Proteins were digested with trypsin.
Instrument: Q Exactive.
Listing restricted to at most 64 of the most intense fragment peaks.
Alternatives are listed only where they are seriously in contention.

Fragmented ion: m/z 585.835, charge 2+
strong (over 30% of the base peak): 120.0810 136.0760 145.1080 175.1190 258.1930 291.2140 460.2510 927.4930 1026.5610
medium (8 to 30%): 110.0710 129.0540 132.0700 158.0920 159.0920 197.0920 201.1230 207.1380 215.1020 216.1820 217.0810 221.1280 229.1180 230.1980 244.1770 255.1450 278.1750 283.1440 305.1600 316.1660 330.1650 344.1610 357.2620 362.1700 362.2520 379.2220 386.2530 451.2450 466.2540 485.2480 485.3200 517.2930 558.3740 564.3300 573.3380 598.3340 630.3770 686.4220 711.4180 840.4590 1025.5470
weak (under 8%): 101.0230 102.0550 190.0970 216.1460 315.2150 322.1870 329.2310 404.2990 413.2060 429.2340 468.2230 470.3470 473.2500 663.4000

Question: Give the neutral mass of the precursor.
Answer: 1169.655 Da; that is (m/z − 1.00728) times 2.

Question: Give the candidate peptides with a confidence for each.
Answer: (itraq4)-VSEILYFR - confident

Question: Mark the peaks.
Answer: 102.0550: E immonium, 120.0810: F immonium, 136.0760: Y immonium, 145.1080: whole tag, 158.0920: y1-NH3, 175.1190: y1, 216.1820: a1, 217.0810: int SE, 244.1770: b1, 305.1600: y2-NH3, 322.1870: y2, 330.1650: int SEI, 460.2510: b3, 468.2230: y3-NH3, 485.2480: y3, 573.3380: b4, 598.3340: y4, 686.4220: b5, 711.4180: y5, 840.4590: y6, 927.4930: y7

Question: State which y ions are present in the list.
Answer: y1, y2, y3, y4, y5, y6 and y7.

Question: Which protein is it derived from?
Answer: Apoptosis facilitator Bcl-2-like protein 14 (Bcl2l14, Q9CPT0), residues 186 to 193.

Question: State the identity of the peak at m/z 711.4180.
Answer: The ion observed at m/z 711.4180 is y5. It represents the last 5 residues (ILYFR), charge 1+.